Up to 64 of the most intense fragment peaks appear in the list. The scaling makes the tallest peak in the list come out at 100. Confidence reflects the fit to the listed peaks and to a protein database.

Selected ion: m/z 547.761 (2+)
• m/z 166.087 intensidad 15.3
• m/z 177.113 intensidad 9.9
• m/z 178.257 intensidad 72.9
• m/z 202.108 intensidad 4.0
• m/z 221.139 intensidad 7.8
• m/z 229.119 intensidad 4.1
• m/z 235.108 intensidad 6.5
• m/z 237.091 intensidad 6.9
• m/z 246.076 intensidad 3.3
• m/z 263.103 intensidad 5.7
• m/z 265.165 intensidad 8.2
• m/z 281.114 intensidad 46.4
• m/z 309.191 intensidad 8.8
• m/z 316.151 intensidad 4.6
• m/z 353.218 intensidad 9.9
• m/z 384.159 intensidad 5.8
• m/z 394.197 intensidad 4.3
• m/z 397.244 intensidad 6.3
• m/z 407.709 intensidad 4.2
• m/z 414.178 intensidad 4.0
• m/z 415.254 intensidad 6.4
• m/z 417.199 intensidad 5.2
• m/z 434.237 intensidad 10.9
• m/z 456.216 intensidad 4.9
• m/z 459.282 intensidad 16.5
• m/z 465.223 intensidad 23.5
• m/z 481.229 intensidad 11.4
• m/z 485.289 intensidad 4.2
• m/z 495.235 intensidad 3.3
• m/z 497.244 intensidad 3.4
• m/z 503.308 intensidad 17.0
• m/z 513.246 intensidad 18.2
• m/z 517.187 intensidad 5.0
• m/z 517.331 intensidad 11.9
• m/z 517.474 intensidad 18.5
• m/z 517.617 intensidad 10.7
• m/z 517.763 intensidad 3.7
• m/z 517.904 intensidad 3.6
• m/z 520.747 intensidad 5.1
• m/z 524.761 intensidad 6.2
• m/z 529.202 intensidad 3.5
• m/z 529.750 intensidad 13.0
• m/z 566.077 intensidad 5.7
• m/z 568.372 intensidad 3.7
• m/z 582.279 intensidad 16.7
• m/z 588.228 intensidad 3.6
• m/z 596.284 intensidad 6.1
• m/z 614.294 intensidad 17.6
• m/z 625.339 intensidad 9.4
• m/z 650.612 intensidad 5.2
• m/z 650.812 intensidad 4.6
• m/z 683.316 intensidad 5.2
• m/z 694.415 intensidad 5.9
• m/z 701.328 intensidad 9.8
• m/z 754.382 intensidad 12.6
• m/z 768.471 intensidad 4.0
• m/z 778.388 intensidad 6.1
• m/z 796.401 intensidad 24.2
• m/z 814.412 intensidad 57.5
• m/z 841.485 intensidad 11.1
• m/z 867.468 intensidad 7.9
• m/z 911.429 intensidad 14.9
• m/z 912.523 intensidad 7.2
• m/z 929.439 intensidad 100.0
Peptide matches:
#1 EHFVTSLDF	very high
Mods: none; Bond coverage: 6 of 8; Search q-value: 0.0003; Protein's organism: Homo sapiens; Precursor neutral mass: 1093.507 Da; Order not fixed by the main ion series: E1-F3
Fragment annotation: y1 (166.087); y2-H2O (263.103); y2 (281.114); int(SLD) (316.151); y3 (394.197); b7++ (407.709); b3 (414.178); int(TSLD) (417.199); b8-H2O++ (456.216); b8++ (465.223); y4 (481.229); b4-H2O (495.235); b4 (513.246); y5 (582.279); b5-H2O (596.284); b5 (614.294); b6-H2O (683.316); b6 (701.328); b7-H2O (796.401); b7 (814.412); b8-H2O (911.429); b8 (929.439)
Likely co-fragmented peptide: EVIEKLFAM(ox), charge 2, m/z 548.29; its peaks: b2 (229.119); y2 (237.091); y3 (384.159); y4 (497.244); y5 (625.339); y6 (754.382); y7 (867.468)

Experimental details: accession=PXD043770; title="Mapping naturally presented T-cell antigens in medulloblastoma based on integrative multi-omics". The analysed material came from Homo sapiens. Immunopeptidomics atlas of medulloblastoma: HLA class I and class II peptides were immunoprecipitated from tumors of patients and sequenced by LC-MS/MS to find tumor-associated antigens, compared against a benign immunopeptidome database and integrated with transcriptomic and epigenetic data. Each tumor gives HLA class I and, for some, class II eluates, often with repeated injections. Experimental condition: material: brain tumor tissue; clinical group: medulloblastoma; extract: HLA class I immunoprecipitation (W6/32). These are peptides measured without any protease digest. Fragment spectra were generated by CID and measured on Orbitrap Fusion Lumos.